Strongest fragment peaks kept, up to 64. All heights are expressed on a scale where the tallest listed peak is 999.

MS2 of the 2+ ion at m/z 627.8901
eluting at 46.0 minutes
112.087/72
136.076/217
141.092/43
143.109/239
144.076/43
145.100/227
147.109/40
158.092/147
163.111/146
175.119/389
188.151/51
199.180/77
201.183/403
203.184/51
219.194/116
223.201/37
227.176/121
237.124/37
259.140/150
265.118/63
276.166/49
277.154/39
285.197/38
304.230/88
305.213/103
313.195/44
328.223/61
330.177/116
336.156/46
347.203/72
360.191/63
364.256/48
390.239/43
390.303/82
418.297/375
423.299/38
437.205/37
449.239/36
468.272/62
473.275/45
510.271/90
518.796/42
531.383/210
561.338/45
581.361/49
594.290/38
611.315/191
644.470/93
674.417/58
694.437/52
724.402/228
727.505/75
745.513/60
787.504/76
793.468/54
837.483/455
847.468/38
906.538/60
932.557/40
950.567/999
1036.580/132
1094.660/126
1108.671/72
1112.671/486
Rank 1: [+304.2054]-YLLVVSTR (95%)
PTMs: an iTRAQ 8-plex tag on the N-terminus; Chemical formula: C51[13C]7H99N14[15N]O15; Error: +0.5 ppm; Explained intensity: 19%; Bonds covered: 5 of 7; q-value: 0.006; Organism: Capra hircus; Measured neutral mass: 1253.766 Da
Fragment matches: 175.119 y1 | 276.166 y2 | 561.338 y5 | 674.417 y6 | 787.504 y7 | 468.272 b1 | 581.361 b2 | 694.437 b3 | 158.092 y1-NH3 | 259.140 y2-NH3 | 112.087 immonium R-NH3 | 136.076 immonium Y | 305.213 whole tag

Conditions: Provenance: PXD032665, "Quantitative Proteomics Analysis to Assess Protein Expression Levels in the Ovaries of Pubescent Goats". Source species: Capra hircus. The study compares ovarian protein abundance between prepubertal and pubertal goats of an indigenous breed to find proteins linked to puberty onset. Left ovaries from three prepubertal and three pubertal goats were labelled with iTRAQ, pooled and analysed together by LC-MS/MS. Recorded for this sample: strain: Anhui white goat; material: ovary; itraq mix: prepubertal and pubertal ovaries. Cleavage enzyme: trypsin. Recorded on Q Exactive HF.